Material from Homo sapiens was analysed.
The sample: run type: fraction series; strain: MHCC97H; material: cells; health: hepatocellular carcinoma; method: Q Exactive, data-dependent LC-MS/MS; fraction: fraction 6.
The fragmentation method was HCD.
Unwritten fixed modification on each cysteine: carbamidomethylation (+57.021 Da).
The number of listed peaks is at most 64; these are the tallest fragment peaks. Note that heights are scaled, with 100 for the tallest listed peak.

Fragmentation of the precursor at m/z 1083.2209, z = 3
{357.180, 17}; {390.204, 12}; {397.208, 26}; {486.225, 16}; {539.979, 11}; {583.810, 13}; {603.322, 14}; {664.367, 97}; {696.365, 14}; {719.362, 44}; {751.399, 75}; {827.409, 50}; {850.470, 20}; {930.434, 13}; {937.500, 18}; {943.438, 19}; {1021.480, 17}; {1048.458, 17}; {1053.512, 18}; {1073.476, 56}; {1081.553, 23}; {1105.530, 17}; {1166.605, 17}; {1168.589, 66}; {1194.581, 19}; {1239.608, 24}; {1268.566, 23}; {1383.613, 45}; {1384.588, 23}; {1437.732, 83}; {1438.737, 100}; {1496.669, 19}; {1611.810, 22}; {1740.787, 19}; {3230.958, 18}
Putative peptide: NNKEPIIEDILNLESSPTASGSSVSPGLYSK isolated at M+1 [90%]
Protein match: Fermitin family homolog 1 (FERMT1, Q9BQL6) | Protein positions: 155-185 | Observed mass: 3246.641 Da (M+1 peak)
Fragment annotation:
{357.180, 17} [int(NLE)]; {390.204, 12} [unknown]; {397.208, 26} [y3]; {486.225, 16} [b4]; {539.979, 11} [unknown]; {583.810, 13} [b10 2+]; {603.322, 14} [unknown]; {664.367, 97} [y6]; {696.365, 14} [b6]; {719.362, 44} [y15 2+]; {751.399, 75} [y7]; {827.409, 50} [unknown]; {850.470, 20} [y8]; {930.434, 13} [unknown]; {937.500, 18} [y9]; {943.438, 19} [unknown]; {1021.480, 17} [unknown]; {1048.458, 17} [unknown]; {1053.512, 18} [b9]; {1073.476, 56} [unknown]; {1081.553, 23} [y11]; {1105.530, 17} [unknown]; {1166.605, 17} [b10]; {1168.589, 66} [y12]; {1194.581, 19} [unknown]; {1239.608, 24} [y13]; {1268.566, 23} [unknown]; {1383.613, 45} [unknown]; {1384.588, 23} [unknown]; {1437.732, 83} [y15]; {1438.737, 100} [y15 M+1]; {1496.669, 19} [unknown]; {1611.810, 22} [y17]; {1740.787, 19} [unknown]; {3230.958, 18} [unknown]